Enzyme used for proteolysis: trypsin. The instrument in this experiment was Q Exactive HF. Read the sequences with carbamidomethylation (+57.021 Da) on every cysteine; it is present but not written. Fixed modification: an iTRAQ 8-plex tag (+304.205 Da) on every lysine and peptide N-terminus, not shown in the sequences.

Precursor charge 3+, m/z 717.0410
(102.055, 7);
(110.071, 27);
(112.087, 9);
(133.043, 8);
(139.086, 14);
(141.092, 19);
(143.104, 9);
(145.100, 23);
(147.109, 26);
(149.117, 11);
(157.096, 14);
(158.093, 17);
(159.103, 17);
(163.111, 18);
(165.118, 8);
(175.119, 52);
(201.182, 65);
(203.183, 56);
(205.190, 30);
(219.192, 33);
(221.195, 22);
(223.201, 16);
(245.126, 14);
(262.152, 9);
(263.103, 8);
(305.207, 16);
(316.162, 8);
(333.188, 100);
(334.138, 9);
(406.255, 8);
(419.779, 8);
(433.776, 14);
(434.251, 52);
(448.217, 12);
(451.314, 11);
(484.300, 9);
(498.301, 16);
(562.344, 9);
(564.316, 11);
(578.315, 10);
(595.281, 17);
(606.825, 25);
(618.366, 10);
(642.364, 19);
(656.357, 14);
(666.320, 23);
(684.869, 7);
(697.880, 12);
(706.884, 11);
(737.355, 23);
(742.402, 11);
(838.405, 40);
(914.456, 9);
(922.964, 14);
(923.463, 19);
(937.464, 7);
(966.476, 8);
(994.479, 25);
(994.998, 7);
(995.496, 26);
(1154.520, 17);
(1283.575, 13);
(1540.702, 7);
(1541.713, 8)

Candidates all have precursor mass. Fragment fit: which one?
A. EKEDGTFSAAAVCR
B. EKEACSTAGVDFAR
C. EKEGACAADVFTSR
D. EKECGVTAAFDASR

Option D: EKECGVTAAFDASR. Matched b and y ions by option: 6 for A, 7 for B, 7 for C and 20 for D.

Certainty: 0.99
Annotation:
- y1 +R, 175.119
- y2 +S, 262.152
- y3 +A, 333.188
- y4 +D, 448.217
- y5 +F, 595.281
- y6 +A, 666.320
- y7 +A, 737.355
- y8 +T, 838.405
- y9 +V, 937.464
- y10 +G, 994.479
- y11 +C, 1154.520
- y12 +E, 1283.575
- b1 +E, 434.251
- b2^2 +K, 433.776
- b3^2 +E, 498.301
- b4^2 +C, 578.315
- b5^2 +G, 606.825
- b6^2 +V, 656.357
- b7^2 +T, 706.884
- b8^2 +A, 742.402
- y1-NH3, 158.093
- y2-NH3, 245.126
- y3-NH3, 316.162
- b7-H2O^2, 697.880
- a1, 406.255
- int(GV), 157.096
- int(FD), 263.103
- int(AFD), 334.138
- int(KE), 562.344
- imm(E), 102.055
- imm(R-NH3), 112.087
- imm(C(cam)), 133.043